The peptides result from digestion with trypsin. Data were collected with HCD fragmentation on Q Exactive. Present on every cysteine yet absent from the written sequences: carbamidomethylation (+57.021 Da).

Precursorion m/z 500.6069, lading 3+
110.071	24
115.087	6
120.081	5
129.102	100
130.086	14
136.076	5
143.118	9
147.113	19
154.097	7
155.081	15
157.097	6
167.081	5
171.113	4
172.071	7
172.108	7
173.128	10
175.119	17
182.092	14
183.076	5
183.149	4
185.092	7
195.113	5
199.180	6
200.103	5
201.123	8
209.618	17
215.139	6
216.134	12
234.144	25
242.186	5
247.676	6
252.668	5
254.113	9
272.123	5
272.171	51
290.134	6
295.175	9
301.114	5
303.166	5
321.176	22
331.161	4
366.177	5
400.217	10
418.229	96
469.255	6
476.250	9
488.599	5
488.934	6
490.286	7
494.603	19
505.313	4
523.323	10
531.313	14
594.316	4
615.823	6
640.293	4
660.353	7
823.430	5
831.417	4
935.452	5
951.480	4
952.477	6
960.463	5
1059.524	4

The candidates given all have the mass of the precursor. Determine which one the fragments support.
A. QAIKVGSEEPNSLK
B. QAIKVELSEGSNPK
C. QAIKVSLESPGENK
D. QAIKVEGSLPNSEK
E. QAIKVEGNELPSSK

E.

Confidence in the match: almost certain
Fragment assignments:
- 147.113: y1
- 234.144: y2
- 321.176: y3
- 418.229: y4
- 209.618: y4^2
- 531.313: y5
- 660.353: y6
- 831.417: y8
- 960.463: y9
- 1059.524: y10
- 594.316: y11^2
- 200.103: b2
- 129.102: y1-18
- 130.086: y1-17
- 216.134: y2-18
- 303.166: y3-18
- 400.217: y4-18
- 182.092: b2-18
- 183.076: b2-17
- 295.175: b3-18
- 523.323: b5-17
- 823.430: b8-17
- 951.480: b9-18
- 952.477: b9-17
- 476.250: b9-18^2
- 172.108: a2
- 494.603: parent-18^3
- 157.097: internal-PS-28
- 167.081: internal-PS-18
- 172.071: internal-GN
- 185.092: internal-PS
- 242.186: internal-IK
- 254.113: internal-PSS-18
- 272.123: internal-PSS
- 301.114: internal-EGN